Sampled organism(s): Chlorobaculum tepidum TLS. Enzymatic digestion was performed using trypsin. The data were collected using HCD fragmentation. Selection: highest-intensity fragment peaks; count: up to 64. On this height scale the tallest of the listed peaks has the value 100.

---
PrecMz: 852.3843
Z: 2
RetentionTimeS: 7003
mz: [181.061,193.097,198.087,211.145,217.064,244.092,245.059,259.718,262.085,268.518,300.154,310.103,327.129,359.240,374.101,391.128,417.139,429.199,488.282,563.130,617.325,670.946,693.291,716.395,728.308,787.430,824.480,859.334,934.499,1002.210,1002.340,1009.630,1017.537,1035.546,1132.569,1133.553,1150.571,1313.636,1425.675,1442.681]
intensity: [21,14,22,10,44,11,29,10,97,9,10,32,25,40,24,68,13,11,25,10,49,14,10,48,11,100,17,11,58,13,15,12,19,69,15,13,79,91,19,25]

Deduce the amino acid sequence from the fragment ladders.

The precursor appears at m/z 852.3843 with charge 2+; its neutral mass is 1702.754 Da.

y series, read from the C-terminus, beginning at water plus a proton (19.018):
y ion 359.240: +340.222 = a stretch of undetermined residues
y ion 488.282: +129.042 = E
y ion 617.325: +129.043 = E
y ion 716.395: +99.070 = V
y ion 787.430: +71.035 = A
y ion 934.499: +147.069 = F
y ion 1035.546: +101.047 = T
y ion 1150.571: +115.025 = D
y ion 1313.636: +163.065 = Y
y ion 1442.681: +129.045 = E
Delta (MH+ - last y): 261.08 = a gap that may be M(+15.99) + N (this step gives no order)

The b series is read from the N-terminus and starts from a proton (1.007):
b2 262.085: +261.078 = a gap that may be M(+15.99) + N (this step gives no order)
b3 391.128: +129.043 = E

Result: [261.078]EYDTFAVEE[340.222], incomplete where a mass is shown.

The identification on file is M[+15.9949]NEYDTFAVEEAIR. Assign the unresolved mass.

- M[+15.9949]N: calculated 261.078, observed 261.078
- AIR: calculated 340.222, observed 340.222
Peptide mass: 1702.751 Da (calculated).

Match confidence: 0.99
Identified fragments: 198.09 (b2-CH4SO+), 244.09 (internal NE), 245.06 (b2-NH3+), 262.09 (b2+), 300.15 (internal AVE), 327.13 (b3-CH4SO+), 359.24 (y3+), 374.10 (b3-NH3+), 391.13 (b3+), 429.20 (internal AVEE), 488.28 (y4+), 617.33 (y5+), 716.40 (y6+), 787.43 (y7+), 934.50 (y8+), 1017.54 (y9-H2O+), 1035.55 (y9+), 1132.57 (y10-H2O+), 1133.55 (y10-NH3+), 1150.57 (y10+), 1313.64 (y11+), 1442.68 (y12+)